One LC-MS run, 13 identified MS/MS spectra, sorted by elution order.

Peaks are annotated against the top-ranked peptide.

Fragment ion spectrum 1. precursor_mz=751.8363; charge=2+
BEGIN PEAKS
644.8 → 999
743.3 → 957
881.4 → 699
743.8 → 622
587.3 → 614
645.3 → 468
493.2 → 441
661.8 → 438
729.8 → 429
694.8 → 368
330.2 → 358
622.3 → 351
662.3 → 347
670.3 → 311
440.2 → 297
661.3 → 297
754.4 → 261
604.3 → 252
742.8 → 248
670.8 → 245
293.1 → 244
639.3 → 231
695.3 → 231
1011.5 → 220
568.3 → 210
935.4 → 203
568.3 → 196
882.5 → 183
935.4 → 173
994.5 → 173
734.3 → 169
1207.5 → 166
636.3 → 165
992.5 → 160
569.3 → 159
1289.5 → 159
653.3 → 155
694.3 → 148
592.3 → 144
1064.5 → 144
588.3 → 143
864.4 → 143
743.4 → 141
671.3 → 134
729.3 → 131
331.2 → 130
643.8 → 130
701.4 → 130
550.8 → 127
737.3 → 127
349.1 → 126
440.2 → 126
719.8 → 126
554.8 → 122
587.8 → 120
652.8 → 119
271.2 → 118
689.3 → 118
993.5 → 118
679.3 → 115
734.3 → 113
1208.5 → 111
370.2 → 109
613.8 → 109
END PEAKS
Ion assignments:
mz,ion
440.2,y4
568.3,y5 +K
639.3,y6 +A
881.4,y8 +KN
587.3,y10++ +YE
644.8,y11++ +D
694.3,y12++ +V
330.2,b3 +DVD
493.2,b4 +Y
622.3,b5 +E
864.4,b7 +KN
935.4,b8 +A
1207.5,b11 +KGS
992.5,y9-H2O
604.3,b5-H2O or b11++
742.8,prec-H2O++
882.5,y8 13C
1208.5,b11 13C
Assignment: DVDYEKNAKGSNY
Match probability: 99%
Share of listed intensity explained: 37%
Protein's organism: Homo sapiens

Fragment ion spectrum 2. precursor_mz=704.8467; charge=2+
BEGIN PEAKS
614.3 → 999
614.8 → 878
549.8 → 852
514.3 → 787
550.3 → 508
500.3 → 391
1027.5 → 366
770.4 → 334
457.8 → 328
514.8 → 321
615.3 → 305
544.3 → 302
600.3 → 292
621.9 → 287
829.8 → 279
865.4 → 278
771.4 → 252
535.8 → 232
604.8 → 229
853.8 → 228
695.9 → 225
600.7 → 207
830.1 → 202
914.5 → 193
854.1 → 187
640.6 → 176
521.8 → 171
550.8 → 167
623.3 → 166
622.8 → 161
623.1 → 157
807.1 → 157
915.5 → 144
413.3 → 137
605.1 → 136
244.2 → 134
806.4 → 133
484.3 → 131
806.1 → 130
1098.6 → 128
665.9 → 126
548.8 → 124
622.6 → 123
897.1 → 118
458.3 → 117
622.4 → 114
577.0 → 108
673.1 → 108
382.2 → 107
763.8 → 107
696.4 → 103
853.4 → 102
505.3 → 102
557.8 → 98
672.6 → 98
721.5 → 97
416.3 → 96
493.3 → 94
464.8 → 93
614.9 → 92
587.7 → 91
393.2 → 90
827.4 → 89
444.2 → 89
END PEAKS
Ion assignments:
mz,ion
382.2,y3 +AEY
865.4,y8
416.3,b3 +RKM
544.3,b5 +GA
770.4,b7 +PE
914.5,b9 +SG
457.8,b9++
1027.5,b10 +L
514.3,b10++
1098.6,b11 +A
549.8,b11++
614.3,b12++ +E
623.3,b6-H2O
695.9,prec-H2O++
915.5,b9 13C
Assignment: RKMGAPESGLAEY
Match probability: 99%
Share of listed intensity explained: 37%
Protein's organism: Homo sapiens

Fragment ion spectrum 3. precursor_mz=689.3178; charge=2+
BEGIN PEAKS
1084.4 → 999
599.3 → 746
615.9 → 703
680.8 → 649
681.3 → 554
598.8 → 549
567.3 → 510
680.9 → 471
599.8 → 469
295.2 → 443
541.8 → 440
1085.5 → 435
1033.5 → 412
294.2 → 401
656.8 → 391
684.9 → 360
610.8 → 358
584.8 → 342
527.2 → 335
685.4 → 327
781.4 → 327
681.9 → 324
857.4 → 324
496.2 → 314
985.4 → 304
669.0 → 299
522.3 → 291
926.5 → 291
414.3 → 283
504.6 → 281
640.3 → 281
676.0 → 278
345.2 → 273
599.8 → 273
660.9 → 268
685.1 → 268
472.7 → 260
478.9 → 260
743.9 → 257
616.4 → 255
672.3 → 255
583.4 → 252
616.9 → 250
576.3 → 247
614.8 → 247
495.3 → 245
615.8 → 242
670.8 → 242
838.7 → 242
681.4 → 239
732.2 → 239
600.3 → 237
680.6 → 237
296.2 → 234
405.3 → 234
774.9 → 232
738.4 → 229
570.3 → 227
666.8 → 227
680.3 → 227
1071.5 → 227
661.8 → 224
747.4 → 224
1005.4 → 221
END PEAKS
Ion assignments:
mz,ion
294.2,y2 +KF
522.3,y4 +EV
781.4,y7 +GSD
1033.5,y9 +DH
345.2,b4
985.4,b10
1084.4,b11 +V
680.6,prec-H2O++
1085.5,b11 13C
Assignment: SSAVDHGSDEVKF
Match probability: 90%
Share of listed intensity explained: 17%
Protein's organism: Homo sapiens

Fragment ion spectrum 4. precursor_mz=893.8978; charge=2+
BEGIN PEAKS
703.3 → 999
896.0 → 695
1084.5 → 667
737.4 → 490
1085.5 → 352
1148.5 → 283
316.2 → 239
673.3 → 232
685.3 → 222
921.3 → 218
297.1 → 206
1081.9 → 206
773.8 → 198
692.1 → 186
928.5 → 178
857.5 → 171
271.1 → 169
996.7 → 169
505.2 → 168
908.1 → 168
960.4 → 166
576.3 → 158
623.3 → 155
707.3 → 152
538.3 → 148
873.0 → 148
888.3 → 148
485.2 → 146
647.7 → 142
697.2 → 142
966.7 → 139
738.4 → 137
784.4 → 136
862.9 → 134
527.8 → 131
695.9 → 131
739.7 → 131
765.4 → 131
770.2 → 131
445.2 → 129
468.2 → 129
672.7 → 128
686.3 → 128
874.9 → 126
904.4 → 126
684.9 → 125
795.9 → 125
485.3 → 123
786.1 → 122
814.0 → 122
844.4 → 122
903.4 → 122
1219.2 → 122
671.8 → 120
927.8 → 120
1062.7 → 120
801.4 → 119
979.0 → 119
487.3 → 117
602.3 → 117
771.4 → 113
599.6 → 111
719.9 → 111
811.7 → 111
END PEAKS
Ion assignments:
mz,ion
673.3,y6
801.4,y7 +Q
888.3,y8 +S
1084.5,y10 +PV
703.3,b8
784.4,y7-NH3
685.3,b8-H2O
297.1,y2 or b4-H2O
485.2,y4 or b6-H2O
686.3,b8-H2O 13C
1085.5,y10 13C
Assignment: SGIGSTAEPVSQSTTSDY
Match probability: 90%
Share of listed intensity explained: 28%
Protein's organism: Homo sapiens

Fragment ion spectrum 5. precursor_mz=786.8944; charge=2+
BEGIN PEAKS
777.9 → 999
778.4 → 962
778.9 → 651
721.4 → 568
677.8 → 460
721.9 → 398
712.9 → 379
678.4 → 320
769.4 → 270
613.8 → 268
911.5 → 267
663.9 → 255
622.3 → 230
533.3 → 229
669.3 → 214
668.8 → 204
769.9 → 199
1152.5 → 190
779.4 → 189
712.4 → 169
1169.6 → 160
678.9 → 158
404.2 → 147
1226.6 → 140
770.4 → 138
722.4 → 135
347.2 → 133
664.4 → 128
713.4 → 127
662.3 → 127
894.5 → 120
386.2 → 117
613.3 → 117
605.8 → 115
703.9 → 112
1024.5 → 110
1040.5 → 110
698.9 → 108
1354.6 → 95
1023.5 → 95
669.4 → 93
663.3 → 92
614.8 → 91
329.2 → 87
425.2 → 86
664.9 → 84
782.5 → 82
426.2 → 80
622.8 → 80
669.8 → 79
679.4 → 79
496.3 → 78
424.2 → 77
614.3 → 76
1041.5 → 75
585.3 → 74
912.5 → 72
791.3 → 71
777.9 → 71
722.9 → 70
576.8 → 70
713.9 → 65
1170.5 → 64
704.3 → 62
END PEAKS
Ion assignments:
mz,ion
347.2,y3 +QSL
404.2,y4 +G
533.3,y5 +E
662.3,y6 +E
791.3,y7 +E
622.8,y11++
329.2,b3 +QEA
669.3,b6 +LAR
782.5,b7 +L
911.5,b8 +E
1040.5,b9 +E
1169.6,b10 +E
585.3,b10++
1226.6,b11 +G
1354.6,b12 +Q
677.8,b12++
721.4,b13++ +S
386.2,y4-H2O
424.2,b4-H2O
425.2,b4-NH3
496.3,b5-NH3
894.5,b8-NH3
1023.5,b9-NH3
1152.5,b10-NH3
613.8,b11++ or y11-H2O++
777.9,prec-H2O++
912.5,b8 13C
1041.5,b9 13C
1170.5,b10 13C
Assignment: QEALARLEEEGQSL
Match probability: 99%
Share of listed intensity explained: 45%
Protein's organism: Homo sapiens

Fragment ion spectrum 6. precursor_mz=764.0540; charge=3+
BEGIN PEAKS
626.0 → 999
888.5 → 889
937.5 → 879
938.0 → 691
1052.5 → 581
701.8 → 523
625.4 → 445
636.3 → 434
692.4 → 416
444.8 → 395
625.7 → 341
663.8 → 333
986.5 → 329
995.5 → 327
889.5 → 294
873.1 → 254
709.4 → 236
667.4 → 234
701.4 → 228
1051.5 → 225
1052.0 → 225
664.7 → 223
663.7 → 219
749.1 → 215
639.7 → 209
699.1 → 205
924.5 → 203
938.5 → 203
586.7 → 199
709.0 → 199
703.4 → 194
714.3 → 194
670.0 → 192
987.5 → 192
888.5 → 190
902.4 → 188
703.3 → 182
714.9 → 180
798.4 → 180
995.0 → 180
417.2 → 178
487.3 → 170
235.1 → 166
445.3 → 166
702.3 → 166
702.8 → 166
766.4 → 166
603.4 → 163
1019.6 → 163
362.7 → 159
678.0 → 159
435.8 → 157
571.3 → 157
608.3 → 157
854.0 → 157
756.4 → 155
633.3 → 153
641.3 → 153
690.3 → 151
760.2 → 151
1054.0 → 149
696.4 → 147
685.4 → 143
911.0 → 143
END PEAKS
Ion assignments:
mz,ion
692.4,y6
888.5,y8 +PV
444.8,y8++
1019.6,y9 +M
667.4,y12++ +EKG
937.5,y17++
625.4,y17+++
995.5,y18++ +D
663.8,y18+++
1051.5,y19++ +L
417.2,b4
714.3,b7 +PAE
636.3,b12++
701.8,b13++ +M
696.4,b7-H2O
Assignment: GMLDPAEKDEKGMPVTARVVF
Match probability: 90%
Share of listed intensity explained: 34%
Protein's organism: Homo sapiens

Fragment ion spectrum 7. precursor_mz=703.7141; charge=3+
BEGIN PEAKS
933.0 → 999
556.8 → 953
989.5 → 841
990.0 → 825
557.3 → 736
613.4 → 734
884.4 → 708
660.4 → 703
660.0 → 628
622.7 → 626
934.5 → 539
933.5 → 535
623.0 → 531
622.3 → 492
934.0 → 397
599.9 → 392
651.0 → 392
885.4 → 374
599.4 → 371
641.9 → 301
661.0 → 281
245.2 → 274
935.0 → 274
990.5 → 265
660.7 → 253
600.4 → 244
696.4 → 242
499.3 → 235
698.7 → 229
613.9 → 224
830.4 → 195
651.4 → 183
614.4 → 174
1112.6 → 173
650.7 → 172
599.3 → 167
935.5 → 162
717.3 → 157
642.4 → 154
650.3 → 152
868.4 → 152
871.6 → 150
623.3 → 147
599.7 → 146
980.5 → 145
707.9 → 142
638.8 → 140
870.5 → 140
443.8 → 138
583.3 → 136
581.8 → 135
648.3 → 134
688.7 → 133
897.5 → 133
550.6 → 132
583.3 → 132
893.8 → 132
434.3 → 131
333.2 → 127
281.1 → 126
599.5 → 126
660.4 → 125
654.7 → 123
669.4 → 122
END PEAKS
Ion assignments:
mz,ion
245.2,y2 +LL
696.4,y6
884.4,y8 +GM
599.9,y16+++
934.5,y17++ +A
669.4,b6
613.4,b11++
641.9,b12++ +G
897.5,b16++
933.0,b17++ +A
622.7,b17+++
989.5,b18++ +L
651.4,b6-H2O
499.3,y9++ or b9++
556.8,y10++ or b10++
1112.6,b10 or y10
885.4,y8 13C
Assignment: IKAKLDSLQDIGMDHQALL
Match probability: 99%
Share of listed intensity explained: 40%
Protein's organism: Homo sapiens

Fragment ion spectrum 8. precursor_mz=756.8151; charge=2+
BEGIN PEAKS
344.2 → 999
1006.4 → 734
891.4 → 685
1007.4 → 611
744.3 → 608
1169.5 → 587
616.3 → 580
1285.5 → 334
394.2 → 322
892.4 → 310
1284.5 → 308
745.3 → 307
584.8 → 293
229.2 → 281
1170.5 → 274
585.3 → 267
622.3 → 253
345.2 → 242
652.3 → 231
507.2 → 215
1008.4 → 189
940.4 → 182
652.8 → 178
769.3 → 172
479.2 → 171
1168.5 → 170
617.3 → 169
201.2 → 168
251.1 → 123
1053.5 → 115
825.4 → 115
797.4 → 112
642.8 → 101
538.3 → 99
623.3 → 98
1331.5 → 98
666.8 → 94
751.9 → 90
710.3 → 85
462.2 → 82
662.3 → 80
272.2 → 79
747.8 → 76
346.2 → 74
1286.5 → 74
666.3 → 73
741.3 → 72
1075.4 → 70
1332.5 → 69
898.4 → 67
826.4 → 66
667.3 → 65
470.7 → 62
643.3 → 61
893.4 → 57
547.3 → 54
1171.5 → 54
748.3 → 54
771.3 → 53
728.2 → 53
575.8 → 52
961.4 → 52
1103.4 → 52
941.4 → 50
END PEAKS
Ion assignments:
mz,ion
345.2,y2 +YY
616.3,y4 +RD
744.3,y5 +Q
891.4,y6 +F
1006.4,y7 +D
1169.5,y8 +Y
1284.5,y9 +D
642.8,y9++
229.2,b2 +DL
344.2,b3 +D
507.2,b4 +Y
622.3,b5 +D
769.3,b6 +F
1053.5,b8 +QR
1168.5,b9 +D
584.8,b9++
1331.5,b10 +Y
666.3,b10++
201.2,a2
479.2,a4
741.3,a6
747.8,prec-H2O++
617.3,y4 13C
623.3,b5 13C
745.3,y5 13C
892.4,y6 13C
1170.5,y8 13C
1332.5,b10 13C
Assignment: DLDYDFQRDYY
Match probability: 99%
Share of listed intensity explained: 65%
Protein's organism: Homo sapiens

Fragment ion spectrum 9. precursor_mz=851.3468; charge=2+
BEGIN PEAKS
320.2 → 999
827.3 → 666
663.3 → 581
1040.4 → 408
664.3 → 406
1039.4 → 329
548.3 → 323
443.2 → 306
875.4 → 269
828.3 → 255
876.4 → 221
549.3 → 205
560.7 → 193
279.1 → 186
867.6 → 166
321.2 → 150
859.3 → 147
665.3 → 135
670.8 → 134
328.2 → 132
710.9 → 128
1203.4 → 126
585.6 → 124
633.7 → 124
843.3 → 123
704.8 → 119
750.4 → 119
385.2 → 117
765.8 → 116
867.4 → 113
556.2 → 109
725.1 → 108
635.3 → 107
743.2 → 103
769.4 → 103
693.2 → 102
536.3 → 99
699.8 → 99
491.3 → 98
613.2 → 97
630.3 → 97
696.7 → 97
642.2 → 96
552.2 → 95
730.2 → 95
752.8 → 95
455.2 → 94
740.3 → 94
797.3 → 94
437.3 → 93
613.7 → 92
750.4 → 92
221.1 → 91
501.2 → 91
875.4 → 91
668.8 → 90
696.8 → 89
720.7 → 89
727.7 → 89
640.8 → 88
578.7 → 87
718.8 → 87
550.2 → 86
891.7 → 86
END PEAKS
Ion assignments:
mz,ion
443.2,y3 +FNY
730.2,y6 +DDG
827.3,y7 +P
1039.4,y9 +PD
221.1,b2 +GY
320.2,b3 +V
548.3,b5 +LD
663.3,b6 +D
875.4,b8 +PD
279.1,y2-NH3
635.3,a6
828.3,y7 13C
Assignment: GYVLDDPDPDDGFNY
Match probability: 99%
Share of listed intensity explained: 40%
Protein's organism: Homo sapiens

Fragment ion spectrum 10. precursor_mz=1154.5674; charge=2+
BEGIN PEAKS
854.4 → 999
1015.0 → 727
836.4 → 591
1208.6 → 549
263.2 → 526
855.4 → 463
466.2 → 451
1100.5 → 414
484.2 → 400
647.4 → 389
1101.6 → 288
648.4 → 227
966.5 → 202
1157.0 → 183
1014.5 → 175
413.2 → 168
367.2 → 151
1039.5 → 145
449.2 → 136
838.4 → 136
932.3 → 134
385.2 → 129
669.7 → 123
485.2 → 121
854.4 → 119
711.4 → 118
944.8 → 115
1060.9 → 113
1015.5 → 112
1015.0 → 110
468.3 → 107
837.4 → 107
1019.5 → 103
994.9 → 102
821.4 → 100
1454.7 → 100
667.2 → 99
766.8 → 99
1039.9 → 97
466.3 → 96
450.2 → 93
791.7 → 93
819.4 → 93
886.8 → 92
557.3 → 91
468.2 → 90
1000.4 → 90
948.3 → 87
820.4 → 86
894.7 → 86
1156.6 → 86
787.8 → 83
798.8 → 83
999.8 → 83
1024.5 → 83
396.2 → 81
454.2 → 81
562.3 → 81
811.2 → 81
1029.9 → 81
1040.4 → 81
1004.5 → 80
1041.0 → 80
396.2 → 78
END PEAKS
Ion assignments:
mz,ion
263.2,y2 +PF
647.4,y6
819.4,y8 +AT
1100.5,y11 +PPS
1454.7,y15
413.2,b4
484.2,b5 +A
854.4,b9
1208.6,b13
396.2,b4-NH3
466.2,b5-H2O
836.4,b9-H2O
385.2,a4
485.2,b5 13C
1101.6,y11 13C
Assignment: NNPSAPSSVPSGLPPSATPSTVPF
Match probability: 90%
Share of listed intensity explained: 46%
Protein's organism: Homo sapiens

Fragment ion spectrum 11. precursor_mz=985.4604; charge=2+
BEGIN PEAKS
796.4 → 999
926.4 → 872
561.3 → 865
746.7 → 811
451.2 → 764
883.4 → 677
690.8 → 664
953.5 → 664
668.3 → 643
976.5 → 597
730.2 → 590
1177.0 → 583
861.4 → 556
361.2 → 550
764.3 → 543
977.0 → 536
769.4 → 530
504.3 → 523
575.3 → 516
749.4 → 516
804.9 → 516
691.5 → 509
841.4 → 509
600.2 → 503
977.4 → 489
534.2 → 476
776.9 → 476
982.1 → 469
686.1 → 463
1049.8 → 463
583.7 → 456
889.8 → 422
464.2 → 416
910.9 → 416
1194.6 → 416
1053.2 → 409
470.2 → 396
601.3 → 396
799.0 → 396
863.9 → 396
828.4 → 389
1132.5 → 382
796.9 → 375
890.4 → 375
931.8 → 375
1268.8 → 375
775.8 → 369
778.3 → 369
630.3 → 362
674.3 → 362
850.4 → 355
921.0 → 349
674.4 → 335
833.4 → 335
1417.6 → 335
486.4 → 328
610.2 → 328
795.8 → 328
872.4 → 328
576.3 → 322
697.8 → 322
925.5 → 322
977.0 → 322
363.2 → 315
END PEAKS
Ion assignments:
mz,ion
363.2,y3 +GTW
464.2,y4 +T
561.3,y5 +P
575.3,b6
976.5,prec-H2O++
Assignment: GAYSPVDSLEFKDPTGTW
Match probability: 99%
Share of listed intensity explained: 9%
Protein's organism: Homo sapiens

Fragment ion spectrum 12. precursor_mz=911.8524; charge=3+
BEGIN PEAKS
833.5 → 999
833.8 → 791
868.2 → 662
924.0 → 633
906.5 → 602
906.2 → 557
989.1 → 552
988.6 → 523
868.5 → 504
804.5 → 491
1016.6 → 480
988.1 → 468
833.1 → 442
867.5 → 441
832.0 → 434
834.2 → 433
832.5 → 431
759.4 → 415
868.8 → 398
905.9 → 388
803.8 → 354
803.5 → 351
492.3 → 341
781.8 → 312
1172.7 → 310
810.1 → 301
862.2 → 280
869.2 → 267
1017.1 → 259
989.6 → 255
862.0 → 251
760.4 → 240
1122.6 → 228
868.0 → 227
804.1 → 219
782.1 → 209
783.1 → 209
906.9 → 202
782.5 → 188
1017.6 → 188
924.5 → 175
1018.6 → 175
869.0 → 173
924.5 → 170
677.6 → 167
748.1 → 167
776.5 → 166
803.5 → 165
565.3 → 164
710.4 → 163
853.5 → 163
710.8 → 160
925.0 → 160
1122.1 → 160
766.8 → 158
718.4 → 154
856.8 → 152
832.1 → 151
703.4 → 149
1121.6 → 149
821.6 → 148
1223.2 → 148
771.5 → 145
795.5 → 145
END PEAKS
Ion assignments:
mz,ion
492.3,y5
759.4,y8 +GPL
782.5,b15++
832.0,b16++ +V
867.5,b17++ +A
924.0,b18++ +I
988.1,b19++ +Q
1016.6,b20++ +G
1122.1,b22++ +PL
1172.7,b23++ +T
1223.2,b24++ +T
868.5,b26+++ +AS
906.2,prec-H2O+++
760.4,y8 13C
Assignment: QVAALPKGSRIEIEAVAIQGPLTTASL
Match probability: 90%
Share of listed intensity explained: 27%
Protein's organism: Homo sapiens

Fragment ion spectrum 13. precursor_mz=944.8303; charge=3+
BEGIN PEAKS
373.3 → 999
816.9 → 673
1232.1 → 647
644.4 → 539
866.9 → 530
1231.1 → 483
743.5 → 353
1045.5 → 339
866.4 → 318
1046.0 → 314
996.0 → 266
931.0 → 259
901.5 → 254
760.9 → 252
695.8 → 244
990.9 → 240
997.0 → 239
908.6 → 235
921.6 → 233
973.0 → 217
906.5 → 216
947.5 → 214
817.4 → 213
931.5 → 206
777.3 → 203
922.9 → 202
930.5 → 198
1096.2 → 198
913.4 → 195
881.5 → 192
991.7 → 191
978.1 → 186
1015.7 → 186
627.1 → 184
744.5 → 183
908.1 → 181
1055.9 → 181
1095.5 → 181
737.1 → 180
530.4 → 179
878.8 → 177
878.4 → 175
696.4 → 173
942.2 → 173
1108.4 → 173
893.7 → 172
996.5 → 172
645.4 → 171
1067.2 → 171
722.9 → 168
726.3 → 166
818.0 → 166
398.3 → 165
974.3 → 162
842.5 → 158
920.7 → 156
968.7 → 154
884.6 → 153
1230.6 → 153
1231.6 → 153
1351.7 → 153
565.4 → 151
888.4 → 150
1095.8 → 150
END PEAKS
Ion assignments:
mz,ion
373.3,y3 +KLL
644.4,y6 +DGV
743.5,y7 +V
842.5,y8 +V
695.8,b13++
816.9,b15++ +EL
866.4,b16++ +V
931.0,b17++ +Q
996.0,b18++ +M
1045.5,b19++ +V
1095.5,b20++ +V
1231.1,b23++ +DGV
1351.7,b25++ +KL
921.6,b17-H2O++
645.4,y6 13C
744.5,y7 13C
Assignment: DVSNADRLGFSEVELVQMVVDGVKLL
Match probability: 90%
Share of listed intensity explained: 36%
Protein's organism: Homo sapiens

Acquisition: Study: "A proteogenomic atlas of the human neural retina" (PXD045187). The sample was taken from Homo sapiens. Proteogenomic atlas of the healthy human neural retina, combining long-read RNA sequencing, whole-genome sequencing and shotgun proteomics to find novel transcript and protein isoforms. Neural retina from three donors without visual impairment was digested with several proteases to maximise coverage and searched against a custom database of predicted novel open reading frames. Recorded for this sample: material: neural retina; clinical group: healthy (no visual impairment). The proteins had been digested by chymotrypsin. Tandem mass spectra were obtained on timsTOF Pro 2. The fragment scans are low resolution (about ±0.5 m/z).